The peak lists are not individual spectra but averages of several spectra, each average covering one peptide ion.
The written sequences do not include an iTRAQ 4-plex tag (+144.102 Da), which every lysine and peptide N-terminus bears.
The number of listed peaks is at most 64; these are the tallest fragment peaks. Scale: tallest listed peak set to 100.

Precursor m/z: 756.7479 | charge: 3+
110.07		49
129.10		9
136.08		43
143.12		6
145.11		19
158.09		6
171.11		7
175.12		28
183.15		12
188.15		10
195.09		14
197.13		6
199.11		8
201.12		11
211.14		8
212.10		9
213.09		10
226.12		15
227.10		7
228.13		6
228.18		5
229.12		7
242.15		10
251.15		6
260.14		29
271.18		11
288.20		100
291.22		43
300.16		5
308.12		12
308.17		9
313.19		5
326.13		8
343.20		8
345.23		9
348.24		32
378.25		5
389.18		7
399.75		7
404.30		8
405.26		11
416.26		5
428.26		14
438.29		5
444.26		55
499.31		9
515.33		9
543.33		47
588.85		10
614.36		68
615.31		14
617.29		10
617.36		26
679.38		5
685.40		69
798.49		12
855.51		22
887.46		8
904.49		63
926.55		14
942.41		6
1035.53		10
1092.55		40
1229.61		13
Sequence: DIAVAAIGALHGMPQYIDLR
How sure: almost certain
Modifications: only the fixed ones; Elemental formula: C99[13C]3H166N27[15N]O28S; Theoretical neutral mass: 2267.2218 Da; Bond coverage: 15 of 19
Peak labels:
ion	m/z
y1	175.12
y2	288.20
y5	679.38
y7	904.49
y8	1035.53
y9	1092.55
y10	1229.61
y10²⁺	615.31
b1	260.14
b3	444.26
b4	543.33
b5	614.36
b6	685.40
b7	798.49
b8	855.51
b9	926.55
b11²⁺	588.85
b12²⁺	617.36
y1-NH3	158.09
y2-NH3	271.18
y7-NH3	887.46
a2	345.23
a3	416.26
a4	515.33
int(AV-CO)	143.12
int(AV)	171.11
int(HG)	195.09
int(ID-CO)	201.12
int(PQ)	226.12
int(ID)	229.12
int(AVA)	242.15
int(LH)	251.15
int(LHG)	308.17
int(AVAA)	313.19
int(HGM)	326.13
int(PQY)	389.18
int(PQYID)	617.29
immonium H	110.07
immonium Y	136.08
cleaved tag	145.11

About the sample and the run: The sample derives from Plasmodium falciparum. MS/MS fragmentation: HCD.